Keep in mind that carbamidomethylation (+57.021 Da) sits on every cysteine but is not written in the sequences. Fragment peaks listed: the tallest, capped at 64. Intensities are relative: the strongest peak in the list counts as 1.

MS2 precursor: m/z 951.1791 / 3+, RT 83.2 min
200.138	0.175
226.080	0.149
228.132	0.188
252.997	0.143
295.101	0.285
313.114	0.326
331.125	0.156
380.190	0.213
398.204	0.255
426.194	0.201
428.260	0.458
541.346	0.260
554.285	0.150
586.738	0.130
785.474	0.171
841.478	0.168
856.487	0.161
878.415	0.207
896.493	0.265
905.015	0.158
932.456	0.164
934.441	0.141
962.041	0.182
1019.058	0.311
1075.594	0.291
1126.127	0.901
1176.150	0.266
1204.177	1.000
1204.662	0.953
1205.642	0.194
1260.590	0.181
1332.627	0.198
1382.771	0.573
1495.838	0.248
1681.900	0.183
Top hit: EGGSIGVTLDIQNALGPDKSIMLLPVGR at M+1
Probability correct: 0.20
Other candidates: EGGSIGVTLDIQN(deam)ALGPDKSIMLLPVGR (prob. 0.10); something unlisted (prob. 0.70)
Ions assigned for the leading candidate: 428.260 = y4, 541.346 = y5, 785.474 = y7, 1382.771 = y13, 1495.838 = y14, 905.015 = y17^2, 1019.058 = y19^2, 1075.594 = y20^2, 1126.127 = y21^2, 1204.177 = y23^2, 331.125 = b4, 896.493 = y17-NH3^2, 226.080 = b3-H2O, 313.114 = b4-H2O, 426.194 = b5-H2O, 398.204 = internal GPDK

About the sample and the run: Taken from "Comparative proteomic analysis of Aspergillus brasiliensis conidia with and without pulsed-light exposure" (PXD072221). The sample material stems from Aspergillus brasiliensis CBS 101740. The sample: strain: CBS 101740; material: conidia; treatment: untreated control; dose: 0 J/cm2. Digestion enzyme: trypsin. Spectra were acquired on Q Exactive HF.